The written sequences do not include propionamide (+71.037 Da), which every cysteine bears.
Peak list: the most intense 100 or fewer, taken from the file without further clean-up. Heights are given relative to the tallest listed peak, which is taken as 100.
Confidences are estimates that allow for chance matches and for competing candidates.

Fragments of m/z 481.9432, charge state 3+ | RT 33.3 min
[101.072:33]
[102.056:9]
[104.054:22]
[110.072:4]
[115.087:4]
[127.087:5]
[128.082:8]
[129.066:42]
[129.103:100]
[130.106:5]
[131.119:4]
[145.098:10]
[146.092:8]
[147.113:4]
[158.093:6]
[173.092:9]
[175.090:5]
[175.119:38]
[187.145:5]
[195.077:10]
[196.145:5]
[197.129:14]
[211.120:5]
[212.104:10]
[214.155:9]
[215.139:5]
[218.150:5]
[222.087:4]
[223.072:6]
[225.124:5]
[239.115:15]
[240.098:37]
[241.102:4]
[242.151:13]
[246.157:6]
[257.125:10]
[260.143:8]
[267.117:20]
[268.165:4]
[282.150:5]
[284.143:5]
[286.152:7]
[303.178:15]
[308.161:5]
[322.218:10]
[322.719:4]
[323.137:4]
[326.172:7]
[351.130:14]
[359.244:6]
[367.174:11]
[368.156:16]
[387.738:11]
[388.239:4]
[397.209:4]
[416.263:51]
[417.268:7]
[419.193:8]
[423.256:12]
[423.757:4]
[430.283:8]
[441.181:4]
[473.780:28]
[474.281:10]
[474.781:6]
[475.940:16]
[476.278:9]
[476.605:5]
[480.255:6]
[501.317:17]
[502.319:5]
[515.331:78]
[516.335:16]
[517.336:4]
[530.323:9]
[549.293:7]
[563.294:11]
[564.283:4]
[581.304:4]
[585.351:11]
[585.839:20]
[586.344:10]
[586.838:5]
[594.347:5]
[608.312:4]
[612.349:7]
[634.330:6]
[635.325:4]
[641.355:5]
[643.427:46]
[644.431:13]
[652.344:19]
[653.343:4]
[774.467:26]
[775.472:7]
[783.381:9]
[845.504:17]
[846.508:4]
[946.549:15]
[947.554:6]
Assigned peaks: 175.119 y1; 303.178 y2; 416.263 y3; 515.331 y4; 643.427 y5; 322.218 y5 2+; 774.467 y6; 387.738 y6 2+; 845.504 y7; 423.256 y7 2+; 946.549 y8; 473.780 y8 2+; 530.323 y9 2+; 594.347 y10 2+; 257.125 b2; 158.093 y1-NH3; 286.152 y2-NH3; 585.351 y10-H2O 2+; 585.839 y10-NH3 2+; 239.115 b2-H2O; 240.098 b2-NH3; 367.174 b3-H2O; 368.156 b3-NH3; 480.255 b4-H2O; 581.304 b5-H2O; 652.344 b6-H2O; 783.381 b7-H2O; 101.072 a1; 475.940 prec-H2O 3+; 145.098 int(TA-CO); 173.092 int(TA); 187.145 int(LT-CO); 197.129 int(LT-H2O); 214.155 int(QL-CO); 215.139 int(LT); 242.151 int(QL); 260.143 int(MK); 104.054 immonium M; 241.102 b2-NH3 isotope; 322.719 y5 2+ isotope; 388.239 y6 2+ isotope; 417.268 y3 isotope; 423.757 y7 2+ isotope; 474.281 y8 2+ isotope; 474.781 y8 2+ 2nd isotope; 476.278 prec-H2O 3+ isotope; 516.335 y4 isotope; 517.336 y4 2nd isotope; 586.344 y10-NH3 2+ isotope; 644.431 y5 isotope; 653.343 b6-H2O isotope; 775.472 y6 isotope; 846.508 y7 isotope; 947.554 y8 isotope
Interpretation: QQQLTAMKVIQR
Estimated probability: 50%
Competing matches: QQQLTAMKVLQR (50%)

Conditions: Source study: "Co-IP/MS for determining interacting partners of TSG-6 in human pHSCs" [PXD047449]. The sample was obtained from Homo sapiens. The sample: material: primary hepatic stellate cells; treatment: vehicle (PBS); time: 1 h; extract: anti-His tag co-immunoprecipitation. The protease here was trypsin. Run on Orbitrap Fusion, fragmented with HCD.